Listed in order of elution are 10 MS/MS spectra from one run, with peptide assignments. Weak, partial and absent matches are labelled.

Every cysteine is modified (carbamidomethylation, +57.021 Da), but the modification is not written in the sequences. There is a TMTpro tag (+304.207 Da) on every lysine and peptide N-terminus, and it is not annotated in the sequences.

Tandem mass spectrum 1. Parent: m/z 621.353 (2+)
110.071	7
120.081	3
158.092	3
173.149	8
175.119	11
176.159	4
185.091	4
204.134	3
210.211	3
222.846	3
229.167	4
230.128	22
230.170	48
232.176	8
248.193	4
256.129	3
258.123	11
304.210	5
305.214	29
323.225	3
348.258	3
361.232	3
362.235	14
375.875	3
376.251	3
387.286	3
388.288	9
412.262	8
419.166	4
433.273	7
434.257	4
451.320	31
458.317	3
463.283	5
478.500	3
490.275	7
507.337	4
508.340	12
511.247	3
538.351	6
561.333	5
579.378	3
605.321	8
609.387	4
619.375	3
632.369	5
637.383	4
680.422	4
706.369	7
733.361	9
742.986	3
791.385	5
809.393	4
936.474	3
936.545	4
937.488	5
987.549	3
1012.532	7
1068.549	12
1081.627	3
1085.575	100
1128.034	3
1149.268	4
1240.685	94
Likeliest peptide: GGDAEGK
Est. probability: 30%
Measured neutral mass: 1240.691 Da
Interpreted peaks:
451.320 y(1)
305.214 intact tag
362.235 b(1)
508.340 y(2)
605.321 b(4)
791.385 b(6)
637.383 y(3)
619.375 y(3)-H2O

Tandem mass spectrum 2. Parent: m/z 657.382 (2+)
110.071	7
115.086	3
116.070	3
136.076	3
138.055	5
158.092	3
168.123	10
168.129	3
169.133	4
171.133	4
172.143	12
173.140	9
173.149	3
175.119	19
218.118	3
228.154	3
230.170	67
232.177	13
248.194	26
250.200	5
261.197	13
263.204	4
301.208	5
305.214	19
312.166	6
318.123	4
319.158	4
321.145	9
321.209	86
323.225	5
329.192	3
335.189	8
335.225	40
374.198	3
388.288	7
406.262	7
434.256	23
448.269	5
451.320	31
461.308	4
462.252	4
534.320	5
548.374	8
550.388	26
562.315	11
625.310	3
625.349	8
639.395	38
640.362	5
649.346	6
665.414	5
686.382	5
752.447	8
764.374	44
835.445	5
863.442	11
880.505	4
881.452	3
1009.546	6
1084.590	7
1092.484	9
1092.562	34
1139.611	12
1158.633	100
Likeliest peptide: unknown
Measured neutral mass: 1312.749 Da

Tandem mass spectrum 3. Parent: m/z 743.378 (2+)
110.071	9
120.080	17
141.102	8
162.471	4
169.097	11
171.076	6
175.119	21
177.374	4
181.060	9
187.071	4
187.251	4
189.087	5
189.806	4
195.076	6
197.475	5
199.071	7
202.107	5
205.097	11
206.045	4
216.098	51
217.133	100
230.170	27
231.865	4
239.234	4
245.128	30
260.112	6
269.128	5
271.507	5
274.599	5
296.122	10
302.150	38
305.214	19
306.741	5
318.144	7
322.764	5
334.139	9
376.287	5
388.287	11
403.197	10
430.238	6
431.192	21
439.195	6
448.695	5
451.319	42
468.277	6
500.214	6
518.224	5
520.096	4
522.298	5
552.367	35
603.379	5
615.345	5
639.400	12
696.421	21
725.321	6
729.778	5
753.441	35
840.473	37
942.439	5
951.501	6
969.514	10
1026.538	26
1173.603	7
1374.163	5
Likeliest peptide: none found
Measured neutral mass: 1484.741 Da

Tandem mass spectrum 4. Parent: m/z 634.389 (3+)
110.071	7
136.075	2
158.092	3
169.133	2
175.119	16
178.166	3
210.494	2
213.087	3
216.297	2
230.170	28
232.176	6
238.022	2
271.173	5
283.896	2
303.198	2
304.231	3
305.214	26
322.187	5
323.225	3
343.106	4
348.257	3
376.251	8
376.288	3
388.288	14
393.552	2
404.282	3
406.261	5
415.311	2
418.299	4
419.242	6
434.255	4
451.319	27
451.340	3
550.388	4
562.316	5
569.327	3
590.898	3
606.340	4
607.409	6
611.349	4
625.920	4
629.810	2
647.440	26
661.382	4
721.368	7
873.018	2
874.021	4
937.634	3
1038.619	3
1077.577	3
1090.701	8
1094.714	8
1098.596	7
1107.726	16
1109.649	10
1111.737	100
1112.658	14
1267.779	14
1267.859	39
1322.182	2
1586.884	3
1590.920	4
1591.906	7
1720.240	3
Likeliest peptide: ATEDTKPVK
Est. probability: 90%
Modifications: only the fixed ones | Measured neutral mass: 1900.145 Da | Order not fixed by the main ion series: T2-E3, T5-K6
Interpreted peaks:
451.319 y(1)
647.440 y(3)
305.214 intact tag
376.251 b(1)
721.368 b(4)
606.340 b(3)
550.388 y(2)
348.257 a(1)
590.898 y(5)^2+

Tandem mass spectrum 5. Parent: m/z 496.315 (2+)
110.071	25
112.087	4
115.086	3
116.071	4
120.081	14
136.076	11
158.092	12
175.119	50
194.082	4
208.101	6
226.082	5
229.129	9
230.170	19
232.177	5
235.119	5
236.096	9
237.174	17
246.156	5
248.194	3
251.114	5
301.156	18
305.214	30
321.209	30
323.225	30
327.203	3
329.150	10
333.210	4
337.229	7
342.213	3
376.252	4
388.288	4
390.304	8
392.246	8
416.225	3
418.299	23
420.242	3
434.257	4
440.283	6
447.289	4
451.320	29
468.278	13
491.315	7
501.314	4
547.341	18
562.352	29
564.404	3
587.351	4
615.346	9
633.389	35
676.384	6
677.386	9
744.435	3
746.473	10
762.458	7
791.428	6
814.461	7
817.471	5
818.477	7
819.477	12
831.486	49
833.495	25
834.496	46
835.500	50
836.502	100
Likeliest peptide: VSAALAR
Est. probability: 50%
Other possibilities: LGGTLAR [5%]
The evidence is split between these peptides.
Measured neutral mass: 990.615 Da
Interpreted peaks, taking the likeliest candidate:
175.119 y(1)
633.389 b(4)
305.214 intact tag
562.352 b(3)
158.092 y(1)-NH3
746.473 b(5)
229.129 y(2)-NH3
491.315 b(2)
246.156 y(2)
112.087 immonium R-NH3
501.314 y(5)
342.213 y(3)-NH3

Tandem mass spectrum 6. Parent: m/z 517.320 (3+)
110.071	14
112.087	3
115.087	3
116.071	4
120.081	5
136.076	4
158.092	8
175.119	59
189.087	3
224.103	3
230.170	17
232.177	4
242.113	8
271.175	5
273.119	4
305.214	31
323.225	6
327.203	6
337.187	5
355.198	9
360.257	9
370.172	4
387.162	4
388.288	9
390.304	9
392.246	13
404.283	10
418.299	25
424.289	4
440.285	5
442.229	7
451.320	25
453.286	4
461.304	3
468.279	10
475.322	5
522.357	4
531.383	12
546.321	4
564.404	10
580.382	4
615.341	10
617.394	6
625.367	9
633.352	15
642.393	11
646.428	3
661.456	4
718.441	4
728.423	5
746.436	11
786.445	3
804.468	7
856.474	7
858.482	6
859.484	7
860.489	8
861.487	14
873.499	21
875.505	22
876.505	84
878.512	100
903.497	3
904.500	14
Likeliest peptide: not identified
Measured neutral mass: 1548.938 Da

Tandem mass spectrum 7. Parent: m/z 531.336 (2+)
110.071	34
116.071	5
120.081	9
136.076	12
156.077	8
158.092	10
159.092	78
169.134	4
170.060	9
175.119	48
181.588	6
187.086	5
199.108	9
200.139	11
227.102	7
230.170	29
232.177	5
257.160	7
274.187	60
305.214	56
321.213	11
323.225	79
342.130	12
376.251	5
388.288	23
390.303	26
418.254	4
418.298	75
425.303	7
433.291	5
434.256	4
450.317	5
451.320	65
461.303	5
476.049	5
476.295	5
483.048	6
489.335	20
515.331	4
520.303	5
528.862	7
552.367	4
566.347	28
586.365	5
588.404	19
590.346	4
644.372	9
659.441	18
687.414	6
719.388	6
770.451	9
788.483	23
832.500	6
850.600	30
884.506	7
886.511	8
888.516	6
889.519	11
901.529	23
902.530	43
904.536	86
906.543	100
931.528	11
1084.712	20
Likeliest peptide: LAVAEVR
Est. probability: 80%
Measured neutral mass: 1060.657 Da
Interpreted peaks:
418.298 b(1)
274.187 y(2)
305.214 intact tag
175.119 y(1)
390.303 a(1)
788.483 b(5)
489.335 b(2)
588.404 b(3)
659.441 b(4)
158.092 y(1)-NH3
644.372 y(6)
257.160 y(2)-NH3

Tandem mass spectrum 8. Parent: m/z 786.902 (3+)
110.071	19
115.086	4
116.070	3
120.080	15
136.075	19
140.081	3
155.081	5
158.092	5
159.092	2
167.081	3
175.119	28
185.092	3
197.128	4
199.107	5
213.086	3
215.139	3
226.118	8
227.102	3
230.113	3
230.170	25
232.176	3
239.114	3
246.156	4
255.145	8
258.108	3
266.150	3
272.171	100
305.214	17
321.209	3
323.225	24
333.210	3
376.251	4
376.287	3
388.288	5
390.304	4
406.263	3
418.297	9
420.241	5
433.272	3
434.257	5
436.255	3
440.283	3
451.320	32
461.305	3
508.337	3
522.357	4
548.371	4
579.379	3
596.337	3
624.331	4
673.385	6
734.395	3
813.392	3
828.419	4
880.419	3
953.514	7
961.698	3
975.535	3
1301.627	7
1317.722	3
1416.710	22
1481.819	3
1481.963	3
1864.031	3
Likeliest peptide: no reliable match
Measured neutral mass: 2357.684 Da

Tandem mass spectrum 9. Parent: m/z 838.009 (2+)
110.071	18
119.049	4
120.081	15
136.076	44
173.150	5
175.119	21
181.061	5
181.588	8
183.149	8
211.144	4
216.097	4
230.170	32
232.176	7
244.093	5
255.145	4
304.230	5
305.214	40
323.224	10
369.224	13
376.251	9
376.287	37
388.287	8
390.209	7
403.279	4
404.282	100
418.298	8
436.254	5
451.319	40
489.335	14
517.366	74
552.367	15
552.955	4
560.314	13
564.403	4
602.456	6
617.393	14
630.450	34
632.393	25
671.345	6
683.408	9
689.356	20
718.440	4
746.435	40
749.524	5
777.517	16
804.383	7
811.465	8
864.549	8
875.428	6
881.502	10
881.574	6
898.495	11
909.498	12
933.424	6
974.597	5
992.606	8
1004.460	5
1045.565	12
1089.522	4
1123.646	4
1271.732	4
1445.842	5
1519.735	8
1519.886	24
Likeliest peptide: VLIFSQMTK
Est. probability: 99%
Modifications: only the fixed ones | Measured neutral mass: 1674.003 Da | Order not fixed by the main ion series: none
Interpreted peaks:
404.282 b(1)
517.366 b(2)
451.319 y(1)
305.214 intact tag
376.287 a(1)
630.450 b(3)
777.517 b(4)
120.081 immonium F
552.367 y(2)
1045.565 y(6)
898.495 y(5)
683.408 y(3)
864.549 b(5)
992.606 b(6)
811.465 y(4)
602.456 a(3)
974.597 b(6)-H2O
749.524 a(4)
216.097 int SQ
1123.646 b(7)
1271.732 y(8)

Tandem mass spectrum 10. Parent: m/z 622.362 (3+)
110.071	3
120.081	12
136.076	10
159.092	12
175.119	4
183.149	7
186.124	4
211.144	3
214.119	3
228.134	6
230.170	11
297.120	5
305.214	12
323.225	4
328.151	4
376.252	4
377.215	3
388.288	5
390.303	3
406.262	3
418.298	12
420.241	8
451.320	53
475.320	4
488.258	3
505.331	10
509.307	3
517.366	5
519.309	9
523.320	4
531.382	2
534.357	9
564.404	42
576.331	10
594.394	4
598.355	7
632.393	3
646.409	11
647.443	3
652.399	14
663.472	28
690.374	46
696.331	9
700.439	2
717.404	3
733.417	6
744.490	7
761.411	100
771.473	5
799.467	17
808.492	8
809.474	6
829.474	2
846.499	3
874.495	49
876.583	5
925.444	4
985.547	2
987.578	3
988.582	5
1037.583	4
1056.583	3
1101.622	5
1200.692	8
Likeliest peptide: unassigned
Measured neutral mass: 1864.064 Da

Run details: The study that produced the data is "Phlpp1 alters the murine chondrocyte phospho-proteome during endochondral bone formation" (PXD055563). The specimen is from Mus musculus. Recorded for this sample: material: chondrocytes; extract: total protein (unenriched); fraction: 06. Proteins were cut into peptides with trypsin. Run on Orbitrap Fusion Lumos.